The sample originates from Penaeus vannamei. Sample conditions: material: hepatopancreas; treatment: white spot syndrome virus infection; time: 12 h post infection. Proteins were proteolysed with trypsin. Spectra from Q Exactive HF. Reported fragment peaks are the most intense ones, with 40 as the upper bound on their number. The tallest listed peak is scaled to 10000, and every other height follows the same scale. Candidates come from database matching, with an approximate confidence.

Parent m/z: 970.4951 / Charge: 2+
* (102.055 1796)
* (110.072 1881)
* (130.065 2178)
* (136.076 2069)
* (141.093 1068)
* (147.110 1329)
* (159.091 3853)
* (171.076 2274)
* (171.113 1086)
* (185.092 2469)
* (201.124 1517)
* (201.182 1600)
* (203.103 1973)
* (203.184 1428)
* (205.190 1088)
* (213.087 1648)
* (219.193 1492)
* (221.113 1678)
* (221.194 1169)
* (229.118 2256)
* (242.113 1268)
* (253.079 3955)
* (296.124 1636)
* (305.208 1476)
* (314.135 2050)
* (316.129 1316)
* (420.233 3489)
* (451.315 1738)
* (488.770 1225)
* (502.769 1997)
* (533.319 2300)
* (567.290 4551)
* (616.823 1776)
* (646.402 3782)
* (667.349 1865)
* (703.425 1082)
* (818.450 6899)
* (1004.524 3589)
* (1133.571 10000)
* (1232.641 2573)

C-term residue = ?
The residue is threonine (T).

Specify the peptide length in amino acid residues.
Residues: 15.

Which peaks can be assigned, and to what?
[(221.113, "y2 +TT"), (420.233, "b1 +[iTRAQ8plex]-D"), (533.319, "b2 +L"), (646.402, "b3 +L"), (703.425, "b4 +G"), (818.450, "b5 +D"), (1004.524, "b6 +W"), (1133.571, "b7 +E"), (1232.641, "b8 +V"), (102.055, "y1-H2O"), (203.103, "y2-H2O"), (171.113, "int LG"), (201.124, "int VT"), (229.118, "int EV"), (316.129, "int WE"), (159.091, "W immonium"), (305.208, "intact tag")]

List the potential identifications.
[iTRAQ8plex]-DLLGDWEVTSAVETT
Probability: 99%

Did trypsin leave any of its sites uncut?
No site was missed.

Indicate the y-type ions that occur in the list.
y2.

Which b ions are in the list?
b1, b2, b3, b4, b5, b6, b7 and b8.

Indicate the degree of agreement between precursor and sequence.
The error is +1.4 ppm relative to the theoretical m/z of 970.4937.